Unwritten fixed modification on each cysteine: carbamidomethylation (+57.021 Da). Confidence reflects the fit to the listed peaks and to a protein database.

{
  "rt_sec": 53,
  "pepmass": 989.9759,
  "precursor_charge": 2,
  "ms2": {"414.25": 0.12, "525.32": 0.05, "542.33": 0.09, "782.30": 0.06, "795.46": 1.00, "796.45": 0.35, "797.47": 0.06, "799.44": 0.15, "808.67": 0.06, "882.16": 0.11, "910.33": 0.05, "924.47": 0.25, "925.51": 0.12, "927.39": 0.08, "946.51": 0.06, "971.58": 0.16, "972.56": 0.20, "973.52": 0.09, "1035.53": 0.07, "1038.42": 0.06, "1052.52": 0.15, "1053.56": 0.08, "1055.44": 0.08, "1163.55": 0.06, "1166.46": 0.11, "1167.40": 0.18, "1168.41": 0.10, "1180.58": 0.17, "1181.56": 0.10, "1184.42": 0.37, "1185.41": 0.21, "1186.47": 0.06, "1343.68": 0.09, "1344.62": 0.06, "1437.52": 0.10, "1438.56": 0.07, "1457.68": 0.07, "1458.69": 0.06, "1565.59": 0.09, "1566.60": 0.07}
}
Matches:
1. DTFSANYQQEPGVQGPLK	0.99
PTMs: none | Chemical formula: C87H131N23O30 | Error: -3.0 ppm | Explained intensity: 88% | Observed mass: 1977.937 Da
Interpreted peaks: 414.25 (y4+) | 542.33 (y5+) | 795.46 (y8+) | 924.47 (y9+) | 1052.52 (y10+) | 1180.58 (y11+) | 1343.68 (y12+) | 1457.68 (y13+) | 808.67 (y15++) | 882.16 (y16++) | 927.39 (b8+) | 1055.44 (b9+) | 1184.42 (b10+) | 1437.52 (b13+) | 1565.59 (b14+) | 525.32 (y5-NH3+) | 1035.53 (y10-NH3+) | 1163.55 (y11-NH3+) | 782.30 (b7-NH3+) | 910.33 (b8-NH3+) | 1038.42 (b9-NH3+) | 1166.46 (b10-H2O+) | 1167.40 (b10-NH3+) | 799.44 (b7+ or y15-H2O++) | 796.45 (y8+ isotope) | 925.51 (y9+ isotope) | 1053.56 (y10+ isotope) | 1168.41 (b10-NH3+ isotope) | 1181.56 (y11+ isotope) | 1185.41 (b10+ isotope) | 1344.62 (y12+ isotope) | 1438.56 (b13+ isotope) | 1458.69 (y13+ isotope) | 1566.60 (b14+ isotope)

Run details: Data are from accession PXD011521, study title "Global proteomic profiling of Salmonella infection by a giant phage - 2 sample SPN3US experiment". Proteolysis was carried out with trypsin. Instrument used: LTQ Orbitrap Velos. Fragments were measured at unit resolution, so match them within 0.5 m/z.